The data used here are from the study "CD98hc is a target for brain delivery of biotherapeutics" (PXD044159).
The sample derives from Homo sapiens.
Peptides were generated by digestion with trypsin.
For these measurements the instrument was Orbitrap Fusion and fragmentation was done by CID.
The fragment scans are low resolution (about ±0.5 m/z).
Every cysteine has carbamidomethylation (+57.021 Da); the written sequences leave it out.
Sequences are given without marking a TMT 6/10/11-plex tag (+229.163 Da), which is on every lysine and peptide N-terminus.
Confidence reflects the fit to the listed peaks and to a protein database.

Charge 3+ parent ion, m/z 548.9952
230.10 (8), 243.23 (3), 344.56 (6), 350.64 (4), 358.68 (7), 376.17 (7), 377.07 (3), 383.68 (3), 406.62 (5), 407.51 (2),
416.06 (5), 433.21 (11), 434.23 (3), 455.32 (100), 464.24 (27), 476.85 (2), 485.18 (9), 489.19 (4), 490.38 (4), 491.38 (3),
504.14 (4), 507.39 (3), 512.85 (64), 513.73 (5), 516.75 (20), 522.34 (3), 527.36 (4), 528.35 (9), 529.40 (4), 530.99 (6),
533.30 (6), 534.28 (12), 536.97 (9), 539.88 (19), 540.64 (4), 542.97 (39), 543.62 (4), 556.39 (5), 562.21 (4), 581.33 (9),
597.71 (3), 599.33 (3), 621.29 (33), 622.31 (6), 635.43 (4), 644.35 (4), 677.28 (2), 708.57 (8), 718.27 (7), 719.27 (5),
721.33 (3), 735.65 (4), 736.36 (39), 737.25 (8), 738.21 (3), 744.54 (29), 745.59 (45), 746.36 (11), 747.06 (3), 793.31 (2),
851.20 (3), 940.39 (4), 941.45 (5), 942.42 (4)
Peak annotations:
376.17  y1
433.21  y2
534.28  y3
621.29  y4
736.36  y5
485.18  b2
455.32  b6++
512.85  b7++
556.39  b8++
542.97  precursor-H2O+++
434.23  y2 iso1
622.31  y4 iso1
737.25  y5 iso1
Hits:
  VRLPVDDSTGK (confidence 0.99)
Chemical formula: C66[13C]8H127N17[15N]2O22; Theoretical neutral mass: 1643.9612 Da; Mass error: +1.6 ppm; Bonds covered: 6 of 10; Protein: Kanadaptin (SLC4A1AP, Q9BWU0); Protein's organism: Homo sapiens; Precursor neutral mass: 1643.964 Da; Order not fixed by the main ion series: V1-R2, L3-D6